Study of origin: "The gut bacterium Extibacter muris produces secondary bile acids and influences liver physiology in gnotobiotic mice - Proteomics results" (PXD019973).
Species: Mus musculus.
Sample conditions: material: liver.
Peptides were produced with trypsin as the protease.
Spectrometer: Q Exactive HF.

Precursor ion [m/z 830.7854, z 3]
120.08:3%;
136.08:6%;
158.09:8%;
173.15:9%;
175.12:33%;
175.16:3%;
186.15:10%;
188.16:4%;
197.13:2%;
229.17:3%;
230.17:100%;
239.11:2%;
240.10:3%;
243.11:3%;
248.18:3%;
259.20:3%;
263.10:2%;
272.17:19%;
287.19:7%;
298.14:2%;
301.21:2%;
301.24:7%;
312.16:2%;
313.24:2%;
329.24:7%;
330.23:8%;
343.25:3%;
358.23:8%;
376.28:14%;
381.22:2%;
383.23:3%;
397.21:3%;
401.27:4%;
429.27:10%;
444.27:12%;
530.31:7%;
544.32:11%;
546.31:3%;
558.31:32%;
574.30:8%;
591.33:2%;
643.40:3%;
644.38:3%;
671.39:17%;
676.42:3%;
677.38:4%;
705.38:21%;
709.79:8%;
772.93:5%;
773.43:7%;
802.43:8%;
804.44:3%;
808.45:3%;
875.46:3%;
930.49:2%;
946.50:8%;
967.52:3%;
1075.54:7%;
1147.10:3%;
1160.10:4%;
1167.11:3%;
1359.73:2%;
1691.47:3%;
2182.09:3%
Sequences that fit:
#1 [+229.1629]-GAAELMQQK[+229.1629]EATTEQQLR 99%
Mods: a TMT 6/10/11-plex tag on the N-terminus and a TMT 6/10/11-plex tag on K9
Chemical formula: C99[13C]8H182N28[15N]2O35S
Theoretical neutral mass: 2489.3314 Da
Error: +1.2 ppm
Share of listed intensity explained: 59%
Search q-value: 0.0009
Species: Mus musculus
Order taken from the database: Q8-K9, T12-E14, Q15-L17
Fragment matches: {"230.17": "tag ion", "175.12": "y1", "558.31": "b4", "671.39": "b5", "544.32": "y4", "429.27": "b3", "802.43": "b6", "158.09": "y1-NH3", "330.23": "a2", "358.23": "b2", "946.50": "y8", "1075.54": "y9", "287.19": "b1", "530.31": "a4", "773.43": "b10 2+ M+1", "772.93": "b10 2+", "401.27": "a3", "875.46": "y7", "808.45": "b11 2+", "259.20": "a1", "643.40": "a5", "930.49": "b7"}